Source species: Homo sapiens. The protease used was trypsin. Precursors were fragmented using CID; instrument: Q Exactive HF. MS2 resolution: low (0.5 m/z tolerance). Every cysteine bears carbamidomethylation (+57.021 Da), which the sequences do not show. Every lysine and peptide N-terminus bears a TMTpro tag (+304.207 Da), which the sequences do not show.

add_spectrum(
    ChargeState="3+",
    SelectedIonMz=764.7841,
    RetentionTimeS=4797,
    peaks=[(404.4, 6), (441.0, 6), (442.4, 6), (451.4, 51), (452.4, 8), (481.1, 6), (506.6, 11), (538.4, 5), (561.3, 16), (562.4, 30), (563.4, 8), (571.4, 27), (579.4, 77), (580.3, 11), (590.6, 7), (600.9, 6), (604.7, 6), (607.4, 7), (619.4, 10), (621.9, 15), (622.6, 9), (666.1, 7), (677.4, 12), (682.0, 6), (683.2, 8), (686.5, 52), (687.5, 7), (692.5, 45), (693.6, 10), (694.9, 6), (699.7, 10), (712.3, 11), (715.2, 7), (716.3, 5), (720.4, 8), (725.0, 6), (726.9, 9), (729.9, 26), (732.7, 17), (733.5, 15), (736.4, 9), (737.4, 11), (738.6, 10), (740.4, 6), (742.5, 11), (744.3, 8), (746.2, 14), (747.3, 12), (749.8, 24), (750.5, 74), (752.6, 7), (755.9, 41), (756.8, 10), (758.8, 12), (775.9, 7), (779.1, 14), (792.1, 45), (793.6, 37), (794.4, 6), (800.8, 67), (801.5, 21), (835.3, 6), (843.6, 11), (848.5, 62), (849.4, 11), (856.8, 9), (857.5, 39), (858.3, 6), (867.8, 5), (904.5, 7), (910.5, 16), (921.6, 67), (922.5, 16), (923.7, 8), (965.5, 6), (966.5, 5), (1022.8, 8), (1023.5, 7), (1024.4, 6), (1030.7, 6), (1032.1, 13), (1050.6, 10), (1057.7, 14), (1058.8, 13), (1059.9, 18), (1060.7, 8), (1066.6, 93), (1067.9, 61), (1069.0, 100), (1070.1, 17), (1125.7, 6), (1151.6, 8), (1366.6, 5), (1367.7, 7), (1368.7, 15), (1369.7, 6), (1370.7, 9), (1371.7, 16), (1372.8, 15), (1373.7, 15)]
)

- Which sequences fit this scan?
  - KFQETEQTIQK | 0.99

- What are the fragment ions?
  [(451.4, "y1"), (579.4, "y2"), (692.5, "y3"), (793.6, "y4"), (1050.6, "y6"), (1151.6, "y7"), (737.4, "b1"), (571.4, "b4 2+"), (621.9, "b5 2+"), (1371.7, "b6"), (686.5, "b6 2+"), (750.5, "b7 2+"), (800.8, "b8 2+"), (857.5, "b9 2+"), (904.5, "y5-NH3"), (677.4, "b6-H2O 2+"), (792.1, "b8-H2O 2+"), (848.5, "b9-H2O 2+"), (562.4, "y2-NH3 or b4-H2O 2+"), (921.6, "y5 or b10 2+"), (758.8, "precursor-H2O 3+"), (452.4, "y1 13C"), (580.3, "y2 13C"), (693.6, "y3 13C"), (794.4, "y4 13C"), (1372.8, "b6 13C")]

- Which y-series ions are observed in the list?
  y1, y2, y3, y4, y6 and y7.

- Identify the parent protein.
  EMILIN-2 (EMILIN2, Q9BXX0), residues 593 to 603.